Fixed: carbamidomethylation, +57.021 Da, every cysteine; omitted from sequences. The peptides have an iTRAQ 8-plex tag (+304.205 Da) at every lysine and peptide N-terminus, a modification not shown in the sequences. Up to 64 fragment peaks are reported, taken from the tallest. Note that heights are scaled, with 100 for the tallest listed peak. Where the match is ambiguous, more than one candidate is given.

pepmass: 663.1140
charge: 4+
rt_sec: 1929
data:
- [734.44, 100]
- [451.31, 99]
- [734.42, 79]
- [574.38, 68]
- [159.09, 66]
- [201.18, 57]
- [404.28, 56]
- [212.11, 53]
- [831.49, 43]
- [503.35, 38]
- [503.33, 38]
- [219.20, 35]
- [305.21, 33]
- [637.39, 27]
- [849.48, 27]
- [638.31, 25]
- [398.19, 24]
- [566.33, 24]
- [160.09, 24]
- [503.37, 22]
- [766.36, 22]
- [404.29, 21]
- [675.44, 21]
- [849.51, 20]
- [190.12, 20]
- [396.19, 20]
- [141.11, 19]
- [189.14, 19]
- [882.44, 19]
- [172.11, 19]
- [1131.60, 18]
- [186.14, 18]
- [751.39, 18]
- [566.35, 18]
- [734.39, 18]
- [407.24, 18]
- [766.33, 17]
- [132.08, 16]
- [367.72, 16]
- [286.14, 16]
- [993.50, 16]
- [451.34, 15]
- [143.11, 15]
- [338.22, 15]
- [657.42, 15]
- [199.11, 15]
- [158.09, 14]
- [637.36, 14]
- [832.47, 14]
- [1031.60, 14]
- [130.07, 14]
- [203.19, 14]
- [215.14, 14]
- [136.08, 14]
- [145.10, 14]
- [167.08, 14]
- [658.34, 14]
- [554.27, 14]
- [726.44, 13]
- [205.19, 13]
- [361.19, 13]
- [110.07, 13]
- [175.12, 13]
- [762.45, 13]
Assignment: VVATSSISAITPSPNWPADK, 99%
Mods: only the fixed ones
Calculated mass: 2648.4635 Da
Mass error: -13.8 ppm
Intensity explained: 41%
Cleavages seen: 11 of 19
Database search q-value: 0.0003
Observed mass: 2648.427 Da
Annotated peaks: {"734.44": "y4", "451.31": "y1", "574.38": "b3", "159.09": "W immonium", "404.28": "b1", "831.49": "b6-18", "503.35": "b2", "637.39": "y3", "675.44": "b4", "849.51": "b6", "396.19": "int(PSPN)", "1131.60": "y7", "566.35": "y2", "367.72": "y4^2", "286.14": "int(TPS)", "657.42": "b4-18", "1031.60": "b8-18", "658.34": "y9^2"}

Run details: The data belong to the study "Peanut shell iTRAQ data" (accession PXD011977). Taxonomy: Arachis hypogaea. Sample conditions: run type: fraction series; material: shell; extract: high-pH reversed-phase peptide fraction; itraq channels: mixed treatment conditions. Digest: trypsin. The peptides were measured on TripleTOF 5600.